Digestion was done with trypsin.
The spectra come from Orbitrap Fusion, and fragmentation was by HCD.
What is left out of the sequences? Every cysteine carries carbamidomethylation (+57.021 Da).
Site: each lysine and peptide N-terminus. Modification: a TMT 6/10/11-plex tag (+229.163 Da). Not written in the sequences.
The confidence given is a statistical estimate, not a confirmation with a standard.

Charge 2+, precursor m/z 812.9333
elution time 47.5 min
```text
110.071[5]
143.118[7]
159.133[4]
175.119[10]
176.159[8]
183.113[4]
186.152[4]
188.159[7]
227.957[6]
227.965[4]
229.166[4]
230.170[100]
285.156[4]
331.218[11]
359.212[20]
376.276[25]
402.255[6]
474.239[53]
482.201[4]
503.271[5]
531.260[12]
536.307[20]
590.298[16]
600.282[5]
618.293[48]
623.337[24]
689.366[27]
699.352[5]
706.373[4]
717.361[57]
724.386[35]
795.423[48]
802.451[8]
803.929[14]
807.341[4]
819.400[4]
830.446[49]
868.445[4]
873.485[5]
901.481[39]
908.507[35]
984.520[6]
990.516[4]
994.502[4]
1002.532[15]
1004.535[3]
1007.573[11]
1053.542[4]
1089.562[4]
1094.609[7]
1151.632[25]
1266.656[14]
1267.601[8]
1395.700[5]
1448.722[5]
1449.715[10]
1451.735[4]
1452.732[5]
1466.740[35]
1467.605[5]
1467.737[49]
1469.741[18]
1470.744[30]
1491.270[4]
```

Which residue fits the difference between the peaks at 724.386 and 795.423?
The step is 71.037; alanine (A) has residue mass 71.037 and matches it.

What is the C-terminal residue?
K, that is, lysine.

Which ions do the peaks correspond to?
376.276 y1 +K, 536.307 y2 +C, 623.337 y3 +S, 724.386 y4 +T, 795.423 y5 +A, 908.507 y6 +L, 1007.573 y7 +V, 1094.609 y8 +S, 1151.632 y9 +G, 1266.656 y10 +D, 359.212 b1 +E, 474.239 b2 +D, 531.260 b3 +G, 618.293 b4 +S, 717.361 b5 +V, 830.446 b6 +L, 901.481 b7 +A, 1002.532 b8 +T, 1089.562 b9 +S, 706.373 y4-H2O, 600.282 b4-H2O, 699.352 b5-H2O, 984.520 b8-H2O, 331.218 a1, 503.271 a3, 590.298 a4, 689.366 a5, 802.451 a6, 873.485 a7, 803.929 prec-H2O++, 230.170 intact tag

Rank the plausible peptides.
EDGSVLATSCK, high